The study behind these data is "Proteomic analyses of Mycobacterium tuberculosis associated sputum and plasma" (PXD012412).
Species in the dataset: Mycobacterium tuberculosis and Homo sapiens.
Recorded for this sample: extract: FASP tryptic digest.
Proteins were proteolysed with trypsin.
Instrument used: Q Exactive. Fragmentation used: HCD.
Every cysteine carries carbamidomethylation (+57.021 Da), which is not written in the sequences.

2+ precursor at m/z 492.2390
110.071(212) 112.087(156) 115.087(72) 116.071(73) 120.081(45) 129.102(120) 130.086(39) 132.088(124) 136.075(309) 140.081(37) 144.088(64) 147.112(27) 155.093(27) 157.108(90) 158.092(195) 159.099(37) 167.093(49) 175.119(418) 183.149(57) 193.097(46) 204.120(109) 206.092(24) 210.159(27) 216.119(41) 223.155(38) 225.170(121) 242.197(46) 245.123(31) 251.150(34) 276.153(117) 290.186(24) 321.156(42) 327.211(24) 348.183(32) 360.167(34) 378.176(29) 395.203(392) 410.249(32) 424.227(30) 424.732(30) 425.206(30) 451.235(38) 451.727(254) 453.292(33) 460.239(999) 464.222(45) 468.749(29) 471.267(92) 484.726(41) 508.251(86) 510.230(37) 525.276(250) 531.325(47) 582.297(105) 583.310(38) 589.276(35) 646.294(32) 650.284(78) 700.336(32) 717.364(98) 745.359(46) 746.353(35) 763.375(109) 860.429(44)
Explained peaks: 175.12 y1; 395.20 y3; 510.23 y4; 327.21 b3; 589.28 b5; 646.29 b6; 157.11 y1-H2O; 158.09 y1-NH3; 321.16 y2-NH3; 378.18 y3-NH3; 650.28 y6-CH4SO; 763.38 y7-CH4SO; 410.25 b4-CH4SO; 525.28 b5-CH4SO; 582.30 b6-CH4SO; 745.36 b7-CH4SO; 242.20 a2; 460.24 precursor-CH4SO^2+; 112.09 immonium R-NH3; 136.08 immonium Y
Proposed peptide: RLGM(ox)DGYR (prob. 99%)
Molecular formula: C40H66N14O13S
Calculated monoisotopic mass: 982.4654 Da
Backbone bonds with an ion: 5 of 7
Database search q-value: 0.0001
Observed mass: 982.463 Da
Order not shown by the fragments: R1-G3